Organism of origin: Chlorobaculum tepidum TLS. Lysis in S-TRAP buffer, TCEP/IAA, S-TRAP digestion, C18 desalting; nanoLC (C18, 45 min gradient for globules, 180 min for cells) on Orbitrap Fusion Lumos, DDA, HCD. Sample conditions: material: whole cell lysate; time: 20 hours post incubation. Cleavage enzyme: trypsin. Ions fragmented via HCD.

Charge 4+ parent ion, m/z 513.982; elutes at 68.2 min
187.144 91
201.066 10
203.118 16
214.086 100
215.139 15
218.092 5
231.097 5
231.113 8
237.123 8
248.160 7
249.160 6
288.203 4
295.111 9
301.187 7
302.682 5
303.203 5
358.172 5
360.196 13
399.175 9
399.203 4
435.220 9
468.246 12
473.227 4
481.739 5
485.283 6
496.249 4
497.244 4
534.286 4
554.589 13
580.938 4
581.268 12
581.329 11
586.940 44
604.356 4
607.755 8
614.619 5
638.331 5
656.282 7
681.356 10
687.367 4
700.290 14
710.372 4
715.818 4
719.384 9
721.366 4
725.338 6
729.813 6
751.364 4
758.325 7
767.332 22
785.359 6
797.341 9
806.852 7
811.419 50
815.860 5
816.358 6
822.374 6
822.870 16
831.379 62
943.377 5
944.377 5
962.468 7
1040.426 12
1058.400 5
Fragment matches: y3+ at 301.19, y5+ at 604.36, y5++ at 302.68, y6+ at 719.38, y6++ at 360.20, y8+ at 962.47, y8++ at 481.74, y12++ at 725.34, y14++ at 831.38, y14+++ at 554.59, y15+++ at 586.94, b2+ at 295.11, y8-NH3++ at 473.23, y10-NH3++ at 581.27, y14-H2O++ at 822.37, y14-NH3++ at 822.87, b2-CH4SO+ at 231.11, int PDRDTD at 700.29
Putative peptide: FM[Oxidation]PPDRDTDQDDRFPGK
Estimated confidence: 90%
Lower-ranked matches: none in contention
Modified residues: oxidation on M2; Molecular formula: C87H129N25O31S; Calculated monoisotopic mass: 2051.9007 Da; Taxon: Chlorobaculum tepidum
Probably co-isolated: TITEIGYTK [z=2] - b2+ at 215.14, y2+ at 248.16, y4+ at 468.25, y5+ at 581.33, y6+ at 710.37, y7+ at 811.42